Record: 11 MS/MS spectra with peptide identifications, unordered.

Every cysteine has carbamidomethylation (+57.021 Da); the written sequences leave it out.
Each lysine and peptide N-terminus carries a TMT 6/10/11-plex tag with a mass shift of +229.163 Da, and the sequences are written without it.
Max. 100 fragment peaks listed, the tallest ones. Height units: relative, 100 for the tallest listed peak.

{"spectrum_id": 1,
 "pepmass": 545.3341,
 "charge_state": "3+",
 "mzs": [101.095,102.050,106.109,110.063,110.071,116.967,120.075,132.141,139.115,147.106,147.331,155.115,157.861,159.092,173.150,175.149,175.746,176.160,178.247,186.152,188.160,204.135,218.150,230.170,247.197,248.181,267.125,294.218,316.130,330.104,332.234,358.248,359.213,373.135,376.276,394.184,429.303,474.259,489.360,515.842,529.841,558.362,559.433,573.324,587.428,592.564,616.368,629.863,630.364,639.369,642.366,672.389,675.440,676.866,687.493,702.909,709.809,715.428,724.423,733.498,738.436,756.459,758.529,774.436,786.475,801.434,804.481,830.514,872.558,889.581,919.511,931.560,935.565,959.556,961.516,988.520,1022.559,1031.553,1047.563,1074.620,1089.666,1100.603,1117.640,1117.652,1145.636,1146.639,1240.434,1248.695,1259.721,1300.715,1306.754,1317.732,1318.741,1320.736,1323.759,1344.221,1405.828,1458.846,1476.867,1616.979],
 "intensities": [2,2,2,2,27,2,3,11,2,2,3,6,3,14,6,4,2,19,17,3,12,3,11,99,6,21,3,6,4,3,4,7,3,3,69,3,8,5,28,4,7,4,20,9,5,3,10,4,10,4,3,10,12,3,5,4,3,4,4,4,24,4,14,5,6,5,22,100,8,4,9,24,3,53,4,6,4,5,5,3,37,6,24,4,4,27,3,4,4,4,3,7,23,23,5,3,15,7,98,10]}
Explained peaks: imm W (159.09); tag ion (230.17); b1(2+) (294.22); b2(2+) (358.25); int(QDE) (373.14); y1 (376.28); y2 (489.36); a1 (559.43); b5(2+) (573.32); b1 (587.43); b6(2+) (629.86); y3 (675.44); a2 (687.49); y4-H2O (786.48); y4 (804.48); b3 (830.51); y5 (919.51); a4 (931.56); b4 (959.56); y6 (1047.56); a5 (1117.64); b5 (1145.64)
Proposed sequence: KQDEWIK (prob. 99%)
PTMs: only the fixed ones
Precursor neutral mass: 1632.980 Da

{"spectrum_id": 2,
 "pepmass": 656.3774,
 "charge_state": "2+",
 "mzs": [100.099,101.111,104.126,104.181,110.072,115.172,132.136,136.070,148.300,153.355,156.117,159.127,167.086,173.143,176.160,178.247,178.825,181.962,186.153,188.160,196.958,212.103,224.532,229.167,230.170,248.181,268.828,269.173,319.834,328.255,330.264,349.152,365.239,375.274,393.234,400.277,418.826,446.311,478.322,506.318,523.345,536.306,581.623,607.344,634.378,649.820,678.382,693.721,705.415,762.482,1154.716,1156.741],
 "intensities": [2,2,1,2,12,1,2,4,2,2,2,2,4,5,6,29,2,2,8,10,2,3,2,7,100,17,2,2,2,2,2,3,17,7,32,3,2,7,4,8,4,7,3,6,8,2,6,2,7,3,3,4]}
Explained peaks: tag ion (230.17); a1 (365.24); b1 (393.23); a2 (478.32); b2 (506.32); y2 (536.31); y3 (607.34); b3 (634.38); y4 (678.38); b4 (705.42)
Proposed sequence: YIQAACK (prob. 99%)
PTMs: only the fixed ones
Precursor neutral mass: 1310.740 Da

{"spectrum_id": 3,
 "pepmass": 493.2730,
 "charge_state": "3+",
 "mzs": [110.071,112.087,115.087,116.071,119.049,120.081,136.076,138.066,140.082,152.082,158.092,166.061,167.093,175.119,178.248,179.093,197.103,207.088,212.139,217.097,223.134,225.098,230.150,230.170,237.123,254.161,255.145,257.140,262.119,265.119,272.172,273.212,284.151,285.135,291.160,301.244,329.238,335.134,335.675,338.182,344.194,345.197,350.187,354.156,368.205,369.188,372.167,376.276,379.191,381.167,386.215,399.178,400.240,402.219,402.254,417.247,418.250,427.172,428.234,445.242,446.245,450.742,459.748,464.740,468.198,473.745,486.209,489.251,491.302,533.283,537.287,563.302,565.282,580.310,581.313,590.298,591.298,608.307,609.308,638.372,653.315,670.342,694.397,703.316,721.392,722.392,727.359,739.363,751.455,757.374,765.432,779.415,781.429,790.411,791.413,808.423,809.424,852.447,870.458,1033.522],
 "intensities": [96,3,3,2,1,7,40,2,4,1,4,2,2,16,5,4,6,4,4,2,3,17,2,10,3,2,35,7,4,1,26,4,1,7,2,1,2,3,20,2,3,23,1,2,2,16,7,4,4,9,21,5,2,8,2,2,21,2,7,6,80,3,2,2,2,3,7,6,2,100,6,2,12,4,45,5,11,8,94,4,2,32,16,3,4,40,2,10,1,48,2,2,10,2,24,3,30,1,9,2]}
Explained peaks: imm H (110.07); imm F (120.08); tag ion (230.17); y1 (376.28); b3 (489.25); y2 (491.30); y8(2+) (581.31); b4 (590.30); y3 (638.37); b5 (727.36); y4 (751.46)
Proposed sequence: SGDTHLFDK (prob. 90%)
PTMs: only the fixed ones
Precursor neutral mass: 1476.797 Da

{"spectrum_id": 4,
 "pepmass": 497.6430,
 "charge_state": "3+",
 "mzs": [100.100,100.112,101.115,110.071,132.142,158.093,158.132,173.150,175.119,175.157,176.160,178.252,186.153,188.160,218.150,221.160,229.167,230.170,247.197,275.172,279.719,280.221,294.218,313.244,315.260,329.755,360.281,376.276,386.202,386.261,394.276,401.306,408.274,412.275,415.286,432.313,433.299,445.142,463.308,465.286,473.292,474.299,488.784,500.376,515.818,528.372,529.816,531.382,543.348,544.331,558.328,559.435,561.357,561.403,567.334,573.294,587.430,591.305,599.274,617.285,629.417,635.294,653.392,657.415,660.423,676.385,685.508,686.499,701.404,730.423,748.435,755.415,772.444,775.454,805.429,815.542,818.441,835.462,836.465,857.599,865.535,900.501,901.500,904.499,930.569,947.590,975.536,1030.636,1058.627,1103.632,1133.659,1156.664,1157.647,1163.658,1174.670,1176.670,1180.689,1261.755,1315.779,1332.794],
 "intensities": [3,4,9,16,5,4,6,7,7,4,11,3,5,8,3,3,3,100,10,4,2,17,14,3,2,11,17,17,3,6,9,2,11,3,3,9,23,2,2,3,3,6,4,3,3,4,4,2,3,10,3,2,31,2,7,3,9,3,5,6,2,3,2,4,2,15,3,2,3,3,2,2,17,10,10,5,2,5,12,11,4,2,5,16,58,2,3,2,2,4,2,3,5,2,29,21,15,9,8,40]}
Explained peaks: tag ion (230.17); b1(2+) (294.22); y1 (376.28); b3(2+) (408.27); y2-H2O (415.29); y2 (433.30); b5(2+) (529.82); y3-H2O (543.35); y3-NH3 (544.33); b6(2+) (558.33); a1 (559.44); y3 (561.36); b1 (587.43); y4 (676.39); b2 (686.50); y5 (805.43); b3 (815.54); y6 (904.50); b4 (930.57); a5 (1030.64); b5 (1058.63)
Proposed sequence: KVEDQGK (prob. 99%)
PTMs: only the fixed ones
Precursor neutral mass: 1489.907 Da

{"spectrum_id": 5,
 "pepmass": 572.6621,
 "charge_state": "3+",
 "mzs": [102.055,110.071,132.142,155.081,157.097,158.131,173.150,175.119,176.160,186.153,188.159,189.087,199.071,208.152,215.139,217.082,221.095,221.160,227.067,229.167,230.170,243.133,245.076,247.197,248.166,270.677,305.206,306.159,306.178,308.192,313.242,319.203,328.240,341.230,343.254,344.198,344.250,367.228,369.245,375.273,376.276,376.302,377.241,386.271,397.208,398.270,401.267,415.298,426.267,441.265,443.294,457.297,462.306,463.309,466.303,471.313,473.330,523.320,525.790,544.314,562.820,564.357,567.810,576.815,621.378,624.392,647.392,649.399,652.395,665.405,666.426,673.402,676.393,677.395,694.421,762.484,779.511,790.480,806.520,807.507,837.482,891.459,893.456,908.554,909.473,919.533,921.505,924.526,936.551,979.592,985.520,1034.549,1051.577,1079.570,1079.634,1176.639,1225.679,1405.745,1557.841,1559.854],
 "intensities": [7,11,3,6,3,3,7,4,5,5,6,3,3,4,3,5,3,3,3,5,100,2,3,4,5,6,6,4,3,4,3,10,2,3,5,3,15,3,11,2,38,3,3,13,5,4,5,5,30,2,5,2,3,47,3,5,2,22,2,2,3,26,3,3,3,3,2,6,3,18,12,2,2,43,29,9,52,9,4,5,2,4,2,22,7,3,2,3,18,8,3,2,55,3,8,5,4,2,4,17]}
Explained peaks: imm E (102.06); int(GP) (155.08); int(TS) (189.09); int(DT-H2O) (199.07); int(LE-CO) (215.14); int(DT) (217.08); int(ED-H2O) (227.07); tag ion (230.17); int(LE) (243.13); int(ED) (245.08); b3(2+) (270.68); b4(2+) (319.20); y1 (376.28); b1 (386.27); int(PGLE) (397.21); a2 (415.30); b2-NH3 (426.27); b2 (443.29); y2 (463.31); b3-NH3 (523.32); y3 (564.36); b9-H2O(2+) (567.81); b9(2+) (576.82); y4-H2O (647.39); y4 (665.41); a5 (666.43); b5-NH3 (677.40); b5 (694.42); a6 (779.51); b6-NH3 (790.48); b6 (807.51); y6-H2O (891.46); a7 (908.55); y6 (909.47); b7 (936.55); b8-NH3 (1034.55); b8 (1051.58); y9 (1176.64)
Proposed sequence: RGPPGLEDTTSK (prob. 99%)
PTMs: only the fixed ones
Precursor neutral mass: 1714.964 Da

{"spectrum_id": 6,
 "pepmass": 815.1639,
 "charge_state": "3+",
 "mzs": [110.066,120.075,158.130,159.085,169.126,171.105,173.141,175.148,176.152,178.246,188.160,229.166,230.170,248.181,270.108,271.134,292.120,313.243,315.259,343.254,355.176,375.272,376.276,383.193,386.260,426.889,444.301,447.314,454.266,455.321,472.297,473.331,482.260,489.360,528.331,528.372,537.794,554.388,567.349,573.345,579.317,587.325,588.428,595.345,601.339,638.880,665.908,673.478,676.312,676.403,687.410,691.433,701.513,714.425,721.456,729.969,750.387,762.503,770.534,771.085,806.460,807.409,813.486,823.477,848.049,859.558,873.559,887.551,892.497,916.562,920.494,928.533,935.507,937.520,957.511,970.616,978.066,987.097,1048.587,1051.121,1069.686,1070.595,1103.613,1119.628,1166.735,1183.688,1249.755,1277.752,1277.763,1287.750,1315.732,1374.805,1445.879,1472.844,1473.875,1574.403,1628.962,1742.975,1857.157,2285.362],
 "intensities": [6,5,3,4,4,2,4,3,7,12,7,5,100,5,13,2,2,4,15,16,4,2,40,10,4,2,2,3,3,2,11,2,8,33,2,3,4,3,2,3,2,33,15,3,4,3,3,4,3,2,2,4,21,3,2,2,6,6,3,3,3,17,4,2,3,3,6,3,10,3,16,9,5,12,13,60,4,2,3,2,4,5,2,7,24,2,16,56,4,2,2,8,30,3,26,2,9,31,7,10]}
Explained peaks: tag ion (230.17); int(PGD) (270.11); a1 (315.26); b1 (343.25); y1 (376.28); int(PGDL) (383.19); a2 (444.30); int(KP) (455.32); b2 (472.30); int(PGDLV) (482.26); y2 (489.36); int(GLK) (528.37); int(KPV) (554.39); int(PVPGDL) (579.32); b3 (587.33); y3 (588.43); int(PGDLVL) (595.35); int(YGLK) (691.43); y4 (701.51); b4 (750.39); y10(2+) (762.50); b5 (807.41); y6 (873.56); a6 (892.50); b6 (920.49); b13(2+) (928.53); y7 (970.62); b14(2+) (978.07); y15(2+) (1051.12); y8 (1069.69); y9 (1166.74); a7 (1249.76); b7 (1277.75); b8 (1374.81); a9 (1445.88); b9 (1473.88); b12 (1742.98); y13 (1857.16)
Proposed sequence: IEDYGLKPVPGDLVLK (prob. 99%)
PTMs: only the fixed ones
Precursor neutral mass: 2442.470 Da

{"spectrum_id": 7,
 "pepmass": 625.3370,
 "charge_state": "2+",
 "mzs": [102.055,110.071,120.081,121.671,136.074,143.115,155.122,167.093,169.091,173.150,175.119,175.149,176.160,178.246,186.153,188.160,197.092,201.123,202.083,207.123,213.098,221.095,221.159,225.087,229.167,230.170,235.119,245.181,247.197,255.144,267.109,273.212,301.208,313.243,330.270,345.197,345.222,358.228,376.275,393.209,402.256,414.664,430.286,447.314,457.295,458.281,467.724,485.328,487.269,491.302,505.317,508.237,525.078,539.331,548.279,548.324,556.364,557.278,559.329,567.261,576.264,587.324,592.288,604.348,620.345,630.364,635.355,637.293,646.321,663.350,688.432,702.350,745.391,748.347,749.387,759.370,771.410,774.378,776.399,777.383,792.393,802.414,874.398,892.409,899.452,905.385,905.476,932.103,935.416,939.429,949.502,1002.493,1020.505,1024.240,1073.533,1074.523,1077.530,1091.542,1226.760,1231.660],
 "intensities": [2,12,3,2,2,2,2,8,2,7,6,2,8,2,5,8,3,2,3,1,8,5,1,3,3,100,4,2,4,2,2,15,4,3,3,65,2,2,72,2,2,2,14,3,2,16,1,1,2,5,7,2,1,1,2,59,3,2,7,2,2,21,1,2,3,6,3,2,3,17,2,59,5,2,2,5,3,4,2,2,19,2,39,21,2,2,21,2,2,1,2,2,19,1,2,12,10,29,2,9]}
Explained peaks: imm E (102.06); tag ion (230.17); b1 (345.20); y1 (376.28); a2 (430.29); b2 (458.28); y2 (491.30); y3 (548.32); a3 (559.33); b3 (587.32); y4-NH3 (646.32); y4 (663.35); b4 (702.35); b5 (759.37); y5-H2O (774.38); y5 (792.39); b6 (874.40); y6 (905.48)
Proposed sequence: DIEDGDK (prob. 99%)
PTMs: only the fixed ones
Precursor neutral mass: 1248.659 Da

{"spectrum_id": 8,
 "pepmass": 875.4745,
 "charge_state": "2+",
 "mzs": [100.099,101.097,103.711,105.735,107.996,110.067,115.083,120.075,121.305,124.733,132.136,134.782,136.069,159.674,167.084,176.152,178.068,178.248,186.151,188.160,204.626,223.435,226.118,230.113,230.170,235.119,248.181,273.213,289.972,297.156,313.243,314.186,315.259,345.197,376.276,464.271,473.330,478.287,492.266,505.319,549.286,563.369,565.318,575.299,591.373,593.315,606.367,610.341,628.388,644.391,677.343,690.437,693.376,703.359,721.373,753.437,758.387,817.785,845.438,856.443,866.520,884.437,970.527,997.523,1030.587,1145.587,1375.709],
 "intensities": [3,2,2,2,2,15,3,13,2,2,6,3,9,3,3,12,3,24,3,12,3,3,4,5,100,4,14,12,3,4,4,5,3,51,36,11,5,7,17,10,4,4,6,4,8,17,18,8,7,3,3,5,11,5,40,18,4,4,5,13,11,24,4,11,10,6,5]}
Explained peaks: int(TQ) (230.11); tag ion (230.17); b1 (345.20); y1 (376.28); a2 (464.27); b2 (492.27); y2 (505.32); a3 (565.32); b3-H2O (575.30); b3 (593.32); y3 (606.37); a4 (693.38); b4-H2O (703.36); b4 (721.37); y4 (753.44); a5 (856.44); y5 (866.52); b5 (884.44); b6 (997.52)
Proposed sequence: DFTQYIFTEK (prob. 99%)
PTMs: only the fixed ones
Precursor neutral mass: 1748.934 Da

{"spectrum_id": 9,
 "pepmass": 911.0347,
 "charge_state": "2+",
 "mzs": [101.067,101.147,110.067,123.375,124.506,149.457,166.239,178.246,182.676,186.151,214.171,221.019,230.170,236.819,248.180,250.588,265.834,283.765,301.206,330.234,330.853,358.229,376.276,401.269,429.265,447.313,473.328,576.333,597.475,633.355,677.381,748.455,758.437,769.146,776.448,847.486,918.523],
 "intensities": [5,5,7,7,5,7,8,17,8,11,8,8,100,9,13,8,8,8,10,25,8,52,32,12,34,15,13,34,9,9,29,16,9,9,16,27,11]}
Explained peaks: tag ion (230.17); a1 (330.23); b1 (358.23); y1 (376.28); a2 (401.27); b2 (429.27); y2 (447.31); b3 (576.33); b4 (677.38); a5 (748.46); b5-H2O (758.44); b5 (776.45); b6 (847.49); b7 (918.52)
Proposed sequence: QAFTVAAVQQTAK (prob. 99%)
PTMs: only the fixed ones
Precursor neutral mass: 1820.055 Da

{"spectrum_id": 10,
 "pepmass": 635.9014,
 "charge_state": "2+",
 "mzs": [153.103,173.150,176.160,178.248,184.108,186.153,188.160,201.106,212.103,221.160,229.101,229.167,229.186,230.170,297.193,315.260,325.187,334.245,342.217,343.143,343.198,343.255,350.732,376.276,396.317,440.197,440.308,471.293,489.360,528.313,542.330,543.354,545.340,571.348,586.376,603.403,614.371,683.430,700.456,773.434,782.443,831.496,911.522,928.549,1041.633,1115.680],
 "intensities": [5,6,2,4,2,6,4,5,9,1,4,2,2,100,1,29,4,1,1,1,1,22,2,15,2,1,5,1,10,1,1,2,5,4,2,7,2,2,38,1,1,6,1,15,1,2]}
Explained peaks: int(PN-CO) (184.11); int(PM-CO) (201.11); int(PN) (212.10); int(PM) (229.10); tag ion (230.17); a1 (315.26); int(PNL) (325.19); y4-NH3(2+) (342.22); int(MPN) (343.14); b1 (343.26); y4(2+) (350.73); y1 (376.28); int(PMPN) (440.20); b2 (440.31); y2 (489.36); a3 (543.35); b3 (571.35); y3-NH3 (586.38); y3 (603.40); y4-NH3 (683.43); y4 (700.46); b5 (782.44); y5 (831.50); y6-NH3 (911.52); y6 (928.55)
Proposed sequence: LPMPNLK (prob. 99%)
PTMs: only the fixed ones
Precursor neutral mass: 1269.788 Da

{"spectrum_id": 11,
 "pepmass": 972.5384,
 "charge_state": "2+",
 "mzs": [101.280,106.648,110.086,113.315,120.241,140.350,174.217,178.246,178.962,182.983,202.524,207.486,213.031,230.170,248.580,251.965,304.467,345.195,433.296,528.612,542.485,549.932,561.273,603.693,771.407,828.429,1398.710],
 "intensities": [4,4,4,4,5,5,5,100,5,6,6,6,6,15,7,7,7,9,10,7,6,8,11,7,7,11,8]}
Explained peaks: tag ion (230.17); b1 (345.20); y2 (433.30); b3 (561.27); b5 (771.41); b6 (828.43); b11 (1398.71)
Proposed sequence: DSEPLGIEEAQIGK (prob. 90%)
PTMs: only the fixed ones
Precursor neutral mass: 1943.062 Da

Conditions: Organism: Homo sapiens. Proteolysis was carried out with trypsin. Measurements were performed with Q Exactive as the instrument.